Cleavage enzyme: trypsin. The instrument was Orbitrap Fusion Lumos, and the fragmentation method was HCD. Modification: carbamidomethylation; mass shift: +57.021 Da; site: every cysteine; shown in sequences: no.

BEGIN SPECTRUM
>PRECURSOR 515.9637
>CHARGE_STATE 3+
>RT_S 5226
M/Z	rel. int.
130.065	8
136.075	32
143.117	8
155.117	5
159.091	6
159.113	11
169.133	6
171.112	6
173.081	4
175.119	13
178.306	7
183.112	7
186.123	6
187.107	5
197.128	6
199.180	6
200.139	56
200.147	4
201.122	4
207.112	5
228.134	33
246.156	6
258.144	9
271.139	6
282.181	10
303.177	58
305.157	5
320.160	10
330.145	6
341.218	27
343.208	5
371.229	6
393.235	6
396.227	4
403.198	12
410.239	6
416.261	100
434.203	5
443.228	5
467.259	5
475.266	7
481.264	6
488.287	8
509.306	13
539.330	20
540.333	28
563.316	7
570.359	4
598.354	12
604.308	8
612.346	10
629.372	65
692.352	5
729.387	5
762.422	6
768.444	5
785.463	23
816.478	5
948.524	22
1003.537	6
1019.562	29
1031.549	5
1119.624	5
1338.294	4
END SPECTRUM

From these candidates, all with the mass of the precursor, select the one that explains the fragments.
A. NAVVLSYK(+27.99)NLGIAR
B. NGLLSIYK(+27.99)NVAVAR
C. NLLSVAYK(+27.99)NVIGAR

Candidate C, NLLSVAYK(+27.99)NVIGAR.

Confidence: 90%
Peak identities: imm. Y (136.075), int(VA-CO) (143.117), int(SV-CO) (159.113), int(VA) (171.112), y1 (175.119), int(LS-H2O) (183.112), int(SV) (187.107), a2 (200.139), int(LS) (201.122), b2 (228.134), y2 (246.156), int(SVA) (258.144), int(K(+27.99)N) (271.139), y3 (303.177), int(YK(+27.99)) (320.160), b3 (341.218), int(LSVA) (371.229), y7++ (393.235), b4-H2O (410.239), y4 (416.261), int(YK(+27.99)N) (434.203), b5-H2O (509.306), a6 (570.359), b6 (598.354), y6-NH3 (612.346), y6 (629.372), y7 (785.463), y8 (948.524), y9 (1019.562), b9 (1031.549)